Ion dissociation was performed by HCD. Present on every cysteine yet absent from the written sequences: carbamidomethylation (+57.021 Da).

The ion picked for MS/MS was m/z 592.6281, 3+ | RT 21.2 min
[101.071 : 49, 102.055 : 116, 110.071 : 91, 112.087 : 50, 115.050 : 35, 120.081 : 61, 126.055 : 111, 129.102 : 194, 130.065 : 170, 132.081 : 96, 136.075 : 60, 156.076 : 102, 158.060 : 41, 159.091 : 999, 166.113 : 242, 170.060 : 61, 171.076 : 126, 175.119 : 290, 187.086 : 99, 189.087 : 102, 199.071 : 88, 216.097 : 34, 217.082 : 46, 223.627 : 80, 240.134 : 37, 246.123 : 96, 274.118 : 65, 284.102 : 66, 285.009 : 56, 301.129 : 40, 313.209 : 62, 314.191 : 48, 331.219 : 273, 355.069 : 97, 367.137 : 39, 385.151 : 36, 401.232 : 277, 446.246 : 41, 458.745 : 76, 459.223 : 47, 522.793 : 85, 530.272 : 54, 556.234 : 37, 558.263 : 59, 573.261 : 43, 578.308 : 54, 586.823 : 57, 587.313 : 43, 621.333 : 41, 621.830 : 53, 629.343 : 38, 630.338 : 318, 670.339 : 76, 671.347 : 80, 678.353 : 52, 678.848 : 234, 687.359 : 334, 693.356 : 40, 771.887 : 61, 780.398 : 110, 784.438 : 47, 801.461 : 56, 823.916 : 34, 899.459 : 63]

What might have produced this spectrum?
ESWNSQKDILEDRR (very strong, 99%)

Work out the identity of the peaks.
159.091: immonium W, 687.359: y11^2, 630.338: y10^2, 175.119: y1, 401.232: y6^2, 331.219: y2, 166.113: y2^2, 678.848: y11-17^2, 102.055: a1, 780.398: y12^2, 189.087: a2, 246.123: int SW-28, 199.071: b2-18, 522.793: y8^2, 223.627: y3^2, 671.347: y5-17, 458.745: y7^2, 274.118: int SW, 899.459: y7-17, 313.209: y2-18, 771.887: y12-17^2, 558.263: y4-17, 586.823: y9^2, 801.461: y6, 578.308: y9-17^2, 621.830: y10-17^2, 678.353: y11-18^2, 112.087: immonium R-17, 101.071: immonium Q, 314.191: y2-17, 784.438: y6-17, 217.082: b2, 446.246: y3, 621.333: y10-18^2, 301.129: int WN, 385.151: b3-18, 216.097: int SQ, 823.916: y13^2

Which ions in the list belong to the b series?
b2.